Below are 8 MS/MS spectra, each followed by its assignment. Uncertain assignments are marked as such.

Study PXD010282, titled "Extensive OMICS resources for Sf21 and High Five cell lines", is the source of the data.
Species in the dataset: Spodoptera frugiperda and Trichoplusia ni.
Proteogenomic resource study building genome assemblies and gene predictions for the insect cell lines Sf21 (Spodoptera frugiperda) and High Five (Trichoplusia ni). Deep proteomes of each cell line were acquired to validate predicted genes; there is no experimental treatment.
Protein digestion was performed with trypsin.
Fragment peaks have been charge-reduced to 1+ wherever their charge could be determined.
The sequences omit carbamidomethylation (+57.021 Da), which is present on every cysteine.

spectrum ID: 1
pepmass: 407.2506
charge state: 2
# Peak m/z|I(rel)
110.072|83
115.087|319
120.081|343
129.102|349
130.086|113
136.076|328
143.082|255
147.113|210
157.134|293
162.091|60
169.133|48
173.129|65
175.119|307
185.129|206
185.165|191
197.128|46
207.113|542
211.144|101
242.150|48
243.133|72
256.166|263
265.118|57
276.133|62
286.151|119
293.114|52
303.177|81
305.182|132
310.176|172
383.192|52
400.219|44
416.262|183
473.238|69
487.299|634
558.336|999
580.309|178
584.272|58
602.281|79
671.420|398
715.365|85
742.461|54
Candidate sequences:
* AALAALQR | 98%
PTMs: none
Monoisotopic mass: 812.4868 Da
Matched intensity: 54%
Order taken from the database: none
Marked peaks: a2 = 115.087 | b2 = 143.082 | int AL-CO = 157.134 | y1 = 175.119 | int AL = 185.129 | int LQ = 242.150 | b3 = 256.166 | y2-NH3 = 286.151 | y2 = 303.177 | y3 = 416.262 | y4 = 487.299 | y5 = 558.336 | y6 = 671.420 | y7 = 742.461

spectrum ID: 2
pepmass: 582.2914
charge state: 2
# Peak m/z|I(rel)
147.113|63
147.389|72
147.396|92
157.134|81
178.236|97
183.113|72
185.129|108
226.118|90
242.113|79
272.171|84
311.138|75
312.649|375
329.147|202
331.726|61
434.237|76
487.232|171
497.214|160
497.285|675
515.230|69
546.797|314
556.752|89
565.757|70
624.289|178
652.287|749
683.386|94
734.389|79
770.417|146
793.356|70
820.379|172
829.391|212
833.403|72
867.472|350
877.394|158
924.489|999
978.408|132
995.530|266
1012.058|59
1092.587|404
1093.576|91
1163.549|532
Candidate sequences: no reliable match

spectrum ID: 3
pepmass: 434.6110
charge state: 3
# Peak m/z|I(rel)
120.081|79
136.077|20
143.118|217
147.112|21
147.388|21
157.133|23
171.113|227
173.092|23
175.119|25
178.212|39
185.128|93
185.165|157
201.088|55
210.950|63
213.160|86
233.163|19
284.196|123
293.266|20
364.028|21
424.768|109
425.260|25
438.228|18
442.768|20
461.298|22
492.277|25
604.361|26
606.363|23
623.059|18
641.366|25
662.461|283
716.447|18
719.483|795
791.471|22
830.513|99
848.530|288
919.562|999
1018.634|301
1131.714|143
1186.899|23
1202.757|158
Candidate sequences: none found

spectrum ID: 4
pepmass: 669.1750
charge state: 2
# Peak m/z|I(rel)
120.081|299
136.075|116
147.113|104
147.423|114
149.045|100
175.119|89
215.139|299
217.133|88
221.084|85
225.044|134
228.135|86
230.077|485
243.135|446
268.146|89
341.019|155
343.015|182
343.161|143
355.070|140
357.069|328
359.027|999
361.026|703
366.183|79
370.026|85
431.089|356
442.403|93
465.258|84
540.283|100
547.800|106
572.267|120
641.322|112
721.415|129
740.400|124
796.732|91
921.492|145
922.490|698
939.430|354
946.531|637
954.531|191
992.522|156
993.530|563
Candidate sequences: unknown

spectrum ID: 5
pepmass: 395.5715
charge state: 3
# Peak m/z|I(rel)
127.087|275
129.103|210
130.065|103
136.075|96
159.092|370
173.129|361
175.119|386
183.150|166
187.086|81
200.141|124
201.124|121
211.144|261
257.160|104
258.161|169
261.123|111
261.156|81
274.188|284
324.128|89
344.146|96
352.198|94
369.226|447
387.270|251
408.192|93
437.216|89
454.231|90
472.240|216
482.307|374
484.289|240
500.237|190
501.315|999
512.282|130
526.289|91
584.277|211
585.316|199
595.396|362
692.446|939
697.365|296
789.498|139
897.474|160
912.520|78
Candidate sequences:
* IKDDLVNIVR | 98%
PTMs: none
Monoisotopic mass: 1183.6925 Da
Matched intensity: 29%
Order taken from the database: I1-D4, L5-V6
Marked peaks: y1 = 175.119 | y2-NH3 = 257.160 | y2 = 274.188 | int DDL = 344.146 | y3 = 387.270 | b4-H2O = 454.231 | b4 = 472.240 | y4-NH3 = 484.289 | y4 = 501.315

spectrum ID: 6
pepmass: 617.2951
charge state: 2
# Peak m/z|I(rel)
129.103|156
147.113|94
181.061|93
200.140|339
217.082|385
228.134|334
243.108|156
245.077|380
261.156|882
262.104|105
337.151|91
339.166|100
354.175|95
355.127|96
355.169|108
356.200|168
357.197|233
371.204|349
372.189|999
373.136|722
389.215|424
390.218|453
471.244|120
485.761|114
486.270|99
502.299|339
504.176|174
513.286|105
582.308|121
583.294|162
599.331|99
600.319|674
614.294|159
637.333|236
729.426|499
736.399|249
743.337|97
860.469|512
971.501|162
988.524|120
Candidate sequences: none found

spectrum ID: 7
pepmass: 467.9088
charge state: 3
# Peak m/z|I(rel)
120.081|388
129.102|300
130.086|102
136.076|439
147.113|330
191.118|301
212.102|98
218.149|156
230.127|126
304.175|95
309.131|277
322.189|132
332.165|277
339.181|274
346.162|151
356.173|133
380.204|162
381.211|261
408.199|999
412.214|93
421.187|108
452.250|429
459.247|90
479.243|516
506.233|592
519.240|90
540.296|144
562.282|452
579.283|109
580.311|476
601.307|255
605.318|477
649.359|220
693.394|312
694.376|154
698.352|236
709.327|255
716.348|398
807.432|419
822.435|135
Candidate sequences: unidentified

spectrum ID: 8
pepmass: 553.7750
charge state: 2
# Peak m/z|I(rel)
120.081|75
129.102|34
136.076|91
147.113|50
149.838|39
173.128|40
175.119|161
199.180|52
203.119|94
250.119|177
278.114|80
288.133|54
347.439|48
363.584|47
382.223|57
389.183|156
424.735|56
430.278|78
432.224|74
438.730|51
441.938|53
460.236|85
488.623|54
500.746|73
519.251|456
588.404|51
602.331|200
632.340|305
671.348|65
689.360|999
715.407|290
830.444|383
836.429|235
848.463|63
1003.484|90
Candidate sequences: not identified